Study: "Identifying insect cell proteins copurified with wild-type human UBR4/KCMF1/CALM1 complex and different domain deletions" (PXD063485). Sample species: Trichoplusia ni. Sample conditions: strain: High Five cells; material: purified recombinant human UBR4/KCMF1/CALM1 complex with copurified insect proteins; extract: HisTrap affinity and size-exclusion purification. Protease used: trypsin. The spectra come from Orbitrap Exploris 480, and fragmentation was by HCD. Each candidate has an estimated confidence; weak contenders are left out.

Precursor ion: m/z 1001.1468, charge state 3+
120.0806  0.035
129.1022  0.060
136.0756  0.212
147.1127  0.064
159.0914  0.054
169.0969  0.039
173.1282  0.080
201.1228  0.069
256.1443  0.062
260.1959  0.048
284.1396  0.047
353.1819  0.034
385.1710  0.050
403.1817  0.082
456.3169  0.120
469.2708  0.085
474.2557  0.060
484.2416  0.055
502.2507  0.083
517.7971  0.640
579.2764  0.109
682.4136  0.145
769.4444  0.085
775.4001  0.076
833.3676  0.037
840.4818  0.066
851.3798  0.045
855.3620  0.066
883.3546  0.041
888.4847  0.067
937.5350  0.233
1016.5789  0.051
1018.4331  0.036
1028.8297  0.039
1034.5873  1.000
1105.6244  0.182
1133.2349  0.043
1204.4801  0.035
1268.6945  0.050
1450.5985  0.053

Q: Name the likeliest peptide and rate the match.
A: SLSDVFDSPSNDEGPWYAPPASPEPVIK
How sure: highly likely, 90%
Not ruled out: none found

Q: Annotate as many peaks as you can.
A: {"1034.5873": "y10+", "517.7971": "y10++", "937.5350": "y9+", "136.0756": "imm(Y)", "1105.6244": "y11+", "682.4136": "y6+", "456.3169": "y4+", "579.2764": "int. PPASPE", "469.2708": "y9++", "769.4444": "y7+", "502.2507": "b5+", "403.1817": "b4+", "173.1282": "a2+", "201.1228": "b2+", "840.4818": "y8+", "147.1127": "y1+", "256.1443": "int. PW-CO", "474.2557": "a5+", "129.1022": "y1-H2O+", "484.2416": "b5-H2O+", "159.0914": "imm(W)", "1450.5985": "b14+", "1016.5789": "y10-H2O+", "1268.6945": "y12+", "385.1710": "b4-H2O+", "260.1959": "y2+", "284.1396": "int. PW", "851.3798": "b8+", "169.0969": "int. AP", "833.3676": "b8-H2O+", "120.0806": "imm(F)", "353.1819": "int. PPAS"}

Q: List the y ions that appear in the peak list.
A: y1, y2, y4, y6, y7, y8, y9, y10, y11 and y12.